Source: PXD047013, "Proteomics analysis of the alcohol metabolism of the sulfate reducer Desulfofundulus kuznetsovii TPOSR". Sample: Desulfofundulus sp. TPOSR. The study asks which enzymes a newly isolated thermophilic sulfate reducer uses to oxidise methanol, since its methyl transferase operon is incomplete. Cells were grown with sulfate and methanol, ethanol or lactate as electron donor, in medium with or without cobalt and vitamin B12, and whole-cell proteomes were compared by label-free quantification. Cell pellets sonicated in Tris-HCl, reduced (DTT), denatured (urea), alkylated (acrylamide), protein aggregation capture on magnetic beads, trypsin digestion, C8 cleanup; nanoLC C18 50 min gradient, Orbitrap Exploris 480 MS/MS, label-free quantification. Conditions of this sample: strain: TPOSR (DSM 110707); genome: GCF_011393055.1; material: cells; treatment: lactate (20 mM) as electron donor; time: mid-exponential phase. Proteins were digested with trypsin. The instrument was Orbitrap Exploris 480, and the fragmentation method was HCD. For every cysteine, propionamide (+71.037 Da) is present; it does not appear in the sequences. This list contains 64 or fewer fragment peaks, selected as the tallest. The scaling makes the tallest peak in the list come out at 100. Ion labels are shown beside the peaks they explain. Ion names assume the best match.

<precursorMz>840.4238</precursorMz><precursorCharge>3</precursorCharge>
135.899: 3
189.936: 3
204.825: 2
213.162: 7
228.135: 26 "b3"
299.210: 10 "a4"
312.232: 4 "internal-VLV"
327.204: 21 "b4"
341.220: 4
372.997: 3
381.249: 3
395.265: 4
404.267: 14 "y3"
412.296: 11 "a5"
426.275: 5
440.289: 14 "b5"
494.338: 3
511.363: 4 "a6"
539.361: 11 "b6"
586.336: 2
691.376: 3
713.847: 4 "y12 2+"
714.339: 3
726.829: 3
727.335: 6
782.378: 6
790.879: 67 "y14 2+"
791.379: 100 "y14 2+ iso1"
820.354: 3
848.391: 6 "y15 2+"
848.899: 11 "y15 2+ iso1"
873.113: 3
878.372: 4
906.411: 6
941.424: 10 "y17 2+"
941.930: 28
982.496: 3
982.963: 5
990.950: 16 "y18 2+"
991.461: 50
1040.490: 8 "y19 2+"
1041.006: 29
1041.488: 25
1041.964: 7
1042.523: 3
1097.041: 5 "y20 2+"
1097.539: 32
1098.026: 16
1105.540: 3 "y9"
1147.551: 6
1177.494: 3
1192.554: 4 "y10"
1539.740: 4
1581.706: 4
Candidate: GGLVLVVADDPGPHSSQNEQDTRK, probability 0.90
PTMs: none
Formula: C105H171N33O39
Theoretical neutral mass: 2518.2412 Da
Precursor error: +3.3 ppm
Share of listed intensity explained: 54%
Bonds covered: 11 of 23
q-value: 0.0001
Measured neutral mass: 2518.250 Da
Residues whose order the peaks leave open: G1-L3, A8-D9, P11-G12, P13-H14, S16-D21, T22-K24